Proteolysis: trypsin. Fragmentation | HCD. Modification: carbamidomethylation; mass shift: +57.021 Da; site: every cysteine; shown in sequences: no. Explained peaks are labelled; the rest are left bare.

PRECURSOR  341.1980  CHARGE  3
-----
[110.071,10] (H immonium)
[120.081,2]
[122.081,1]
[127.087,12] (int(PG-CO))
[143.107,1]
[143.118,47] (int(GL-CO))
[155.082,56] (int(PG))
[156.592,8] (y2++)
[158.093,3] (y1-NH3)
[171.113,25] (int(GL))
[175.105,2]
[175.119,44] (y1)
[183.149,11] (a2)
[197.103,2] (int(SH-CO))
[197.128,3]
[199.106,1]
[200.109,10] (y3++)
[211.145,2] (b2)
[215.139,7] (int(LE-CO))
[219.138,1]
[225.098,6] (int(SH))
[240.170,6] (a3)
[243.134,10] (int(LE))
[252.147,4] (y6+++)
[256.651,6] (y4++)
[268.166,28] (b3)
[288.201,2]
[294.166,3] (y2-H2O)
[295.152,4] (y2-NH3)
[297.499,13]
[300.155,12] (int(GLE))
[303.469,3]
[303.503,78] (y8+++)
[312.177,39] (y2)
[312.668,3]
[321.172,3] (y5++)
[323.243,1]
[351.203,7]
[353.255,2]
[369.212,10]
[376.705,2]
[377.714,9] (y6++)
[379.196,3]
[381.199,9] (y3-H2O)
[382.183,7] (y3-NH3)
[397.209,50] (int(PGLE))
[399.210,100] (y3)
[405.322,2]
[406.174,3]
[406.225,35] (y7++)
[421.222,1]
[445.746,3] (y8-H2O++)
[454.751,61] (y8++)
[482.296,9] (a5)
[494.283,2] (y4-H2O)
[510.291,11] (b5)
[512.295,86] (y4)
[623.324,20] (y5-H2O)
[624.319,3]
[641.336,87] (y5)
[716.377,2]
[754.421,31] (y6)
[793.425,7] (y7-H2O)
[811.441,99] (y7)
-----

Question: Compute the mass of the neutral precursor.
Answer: By the relation M = (m/z − 1.00728) × 3, M is 1020.572 Da.

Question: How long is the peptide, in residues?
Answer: Residue count: 9.

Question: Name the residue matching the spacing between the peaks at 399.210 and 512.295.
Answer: The observed gap, 113.085, agrees with the residue mass of leucine or isoleucine (L/I), 113.084.

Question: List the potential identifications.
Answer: LPGLELSHR
Confidence in the match: confident, 99%